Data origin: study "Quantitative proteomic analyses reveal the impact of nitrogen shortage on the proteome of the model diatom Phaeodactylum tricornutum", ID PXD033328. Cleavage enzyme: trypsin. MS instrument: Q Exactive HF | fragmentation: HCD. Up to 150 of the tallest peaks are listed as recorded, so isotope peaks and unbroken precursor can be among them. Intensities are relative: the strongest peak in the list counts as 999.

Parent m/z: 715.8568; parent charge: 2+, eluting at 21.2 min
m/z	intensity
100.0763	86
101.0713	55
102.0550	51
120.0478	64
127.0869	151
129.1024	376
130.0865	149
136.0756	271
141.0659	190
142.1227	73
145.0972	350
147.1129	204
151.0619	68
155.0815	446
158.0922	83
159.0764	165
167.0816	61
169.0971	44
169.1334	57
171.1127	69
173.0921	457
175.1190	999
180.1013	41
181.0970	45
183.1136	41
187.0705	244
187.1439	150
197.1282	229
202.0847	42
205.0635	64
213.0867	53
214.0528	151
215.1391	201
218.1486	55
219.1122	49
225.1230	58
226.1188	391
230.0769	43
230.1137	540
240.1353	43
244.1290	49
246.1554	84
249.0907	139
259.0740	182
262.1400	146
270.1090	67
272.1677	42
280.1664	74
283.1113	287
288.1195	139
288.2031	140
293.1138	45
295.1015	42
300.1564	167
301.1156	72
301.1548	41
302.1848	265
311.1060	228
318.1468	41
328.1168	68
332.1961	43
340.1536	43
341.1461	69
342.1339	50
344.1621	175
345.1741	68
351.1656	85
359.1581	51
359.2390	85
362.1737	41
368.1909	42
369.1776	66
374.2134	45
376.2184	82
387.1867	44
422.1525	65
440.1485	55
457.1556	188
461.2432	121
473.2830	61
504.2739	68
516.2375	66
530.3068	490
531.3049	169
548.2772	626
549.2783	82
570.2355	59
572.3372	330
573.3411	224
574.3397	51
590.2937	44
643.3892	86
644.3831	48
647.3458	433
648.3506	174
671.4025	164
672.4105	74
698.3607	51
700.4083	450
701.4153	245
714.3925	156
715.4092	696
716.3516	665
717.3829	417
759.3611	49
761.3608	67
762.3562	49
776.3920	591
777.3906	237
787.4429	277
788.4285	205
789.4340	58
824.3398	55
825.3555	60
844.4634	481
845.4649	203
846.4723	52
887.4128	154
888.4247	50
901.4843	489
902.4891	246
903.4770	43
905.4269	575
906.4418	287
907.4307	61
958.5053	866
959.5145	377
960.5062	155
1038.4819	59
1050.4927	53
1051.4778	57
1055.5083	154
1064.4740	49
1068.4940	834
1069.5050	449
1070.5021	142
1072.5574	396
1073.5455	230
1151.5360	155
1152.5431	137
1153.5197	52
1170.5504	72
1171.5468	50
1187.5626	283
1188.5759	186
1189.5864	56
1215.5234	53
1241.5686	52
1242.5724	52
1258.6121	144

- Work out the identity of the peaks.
  175.1190 -> y1 +R; 288.2031 -> y2 +I; 359.2390 -> y3 +A; 473.2830 -> y4 +N; 530.3068 -> y5 +G; 643.3892 -> y6 +L; 700.4083 -> y7 +G; 787.4429 -> y8 +S; 844.4634 -> y9 +G; 901.4843 -> y10 +G; 958.5053 -> y11 +G; 1072.5574 -> y12 +N; 1258.6121 -> y14 +AD; 173.0921 -> b2 +AT; 244.1290 -> b3 +A; 359.1581 -> b4 +D; 158.0922 -> y1-NH3; 1170.5504 -> y13-NH3; 155.0815 -> b2-H2O; 226.1188 -> b3-H2O; 341.1461 -> b4-H2O; 145.0972 -> a2; 270.1090 -> internal TAD-H2O; 288.1195 -> internal TAD; 301.1156 -> internal ADN; 531.3049 -> y5 iso1; 701.4153 -> y7 iso1; 845.4649 -> y9 iso1; 846.4723 -> y9 iso2; 902.4891 -> y10 iso1; 959.5145 -> y11 iso1; 1171.5468 -> y13-NH3 iso1

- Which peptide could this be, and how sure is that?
    ATADNGGGSGLGNAIR - near certain

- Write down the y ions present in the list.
  y1, y2, y3, y4, y5, y6, y7, y8, y9, y10, y11, y12 and y14.

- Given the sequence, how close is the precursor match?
  Calculated m/z 715.8528 implies an error of +5.6 ppm.

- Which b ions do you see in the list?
  b2, b3 and b4.